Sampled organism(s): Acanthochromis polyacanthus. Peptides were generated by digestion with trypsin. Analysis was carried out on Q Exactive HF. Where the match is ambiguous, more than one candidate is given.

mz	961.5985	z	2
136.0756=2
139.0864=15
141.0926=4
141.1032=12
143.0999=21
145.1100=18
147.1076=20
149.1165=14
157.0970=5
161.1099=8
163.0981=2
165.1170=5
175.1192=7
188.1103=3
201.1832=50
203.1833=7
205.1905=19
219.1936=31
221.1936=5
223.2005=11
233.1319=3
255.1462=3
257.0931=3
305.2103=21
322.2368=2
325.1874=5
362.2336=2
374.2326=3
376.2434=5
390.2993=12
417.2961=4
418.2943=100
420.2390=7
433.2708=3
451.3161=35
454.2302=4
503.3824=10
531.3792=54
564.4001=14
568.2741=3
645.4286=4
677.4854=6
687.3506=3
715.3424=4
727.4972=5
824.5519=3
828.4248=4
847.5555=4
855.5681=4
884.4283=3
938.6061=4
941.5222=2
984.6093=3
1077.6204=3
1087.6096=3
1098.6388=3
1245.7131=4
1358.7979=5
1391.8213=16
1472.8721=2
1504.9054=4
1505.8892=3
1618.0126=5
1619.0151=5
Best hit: (itraq8)-LLPVQENFLLK(itraq8)
Est. probability: 99%
Mods: an iTRAQ 8-plex tag on the N-terminus and an iTRAQ 8-plex tag on K11
Theoretical neutral mass: 1921.1862 Da
Measured neutral mass: 1921.182 Da
Residues the ladder does not order: P3-V4
Marked peaks:
305.2103 → whole tag
325.1874 → internal PVQ
390.2993 → a1
418.2943 → b1
451.3161 → y1
454.2302 → internal PVQE
503.3824 → a2
531.3792 → b2
564.4001 → y2
568.2741 → internal PVQEN
677.4854 → y3
715.3424 → internal PVQENF
727.4972 → b4
824.5519 → y4
855.5681 → b5
938.6061 → y5
984.6093 → b6
1098.6388 → b7
1245.7131 → b8
1358.7979 → b9
1391.8213 → y9
1504.9054 → y10